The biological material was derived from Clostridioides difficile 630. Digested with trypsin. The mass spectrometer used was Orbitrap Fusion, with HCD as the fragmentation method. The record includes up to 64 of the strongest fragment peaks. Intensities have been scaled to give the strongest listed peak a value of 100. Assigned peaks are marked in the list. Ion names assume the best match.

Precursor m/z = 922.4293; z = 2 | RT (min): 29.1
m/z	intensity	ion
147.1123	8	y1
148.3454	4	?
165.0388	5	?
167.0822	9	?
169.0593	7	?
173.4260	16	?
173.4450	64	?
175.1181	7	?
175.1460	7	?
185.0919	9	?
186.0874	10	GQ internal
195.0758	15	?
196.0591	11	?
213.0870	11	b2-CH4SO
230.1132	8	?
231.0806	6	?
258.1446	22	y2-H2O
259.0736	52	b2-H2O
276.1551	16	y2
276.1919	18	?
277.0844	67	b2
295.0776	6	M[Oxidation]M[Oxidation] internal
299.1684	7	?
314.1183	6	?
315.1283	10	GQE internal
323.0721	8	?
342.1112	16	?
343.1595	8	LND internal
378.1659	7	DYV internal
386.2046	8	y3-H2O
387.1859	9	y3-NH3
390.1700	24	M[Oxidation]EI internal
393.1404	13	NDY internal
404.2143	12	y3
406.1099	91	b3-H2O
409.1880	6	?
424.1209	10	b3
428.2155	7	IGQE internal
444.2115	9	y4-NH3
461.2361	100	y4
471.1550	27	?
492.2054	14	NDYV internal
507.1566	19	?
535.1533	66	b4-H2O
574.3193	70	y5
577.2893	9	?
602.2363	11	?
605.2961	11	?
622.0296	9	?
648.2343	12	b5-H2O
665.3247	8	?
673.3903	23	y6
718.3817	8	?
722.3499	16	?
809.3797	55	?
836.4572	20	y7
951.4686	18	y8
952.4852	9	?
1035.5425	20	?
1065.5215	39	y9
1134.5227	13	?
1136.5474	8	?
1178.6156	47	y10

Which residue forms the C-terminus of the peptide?
It is lysine (K).

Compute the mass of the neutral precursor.
1842.844 Da, from (m/z − 1.00728) × 2.

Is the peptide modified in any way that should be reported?
Yes. The peptide carries the following: oxidation on M2 and oxidation on M3.

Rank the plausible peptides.
EM[Oxidation]M[Oxidation]EILNDYVIGQEK
Conf.: very strong

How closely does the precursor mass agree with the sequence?
Expected m/z 922.4263; deviation +3.3 ppm.

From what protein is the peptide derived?
ATP-dependent Clp protease ATP-binding subunit ClpX (clpX, Q180E8), residues 65 to 79.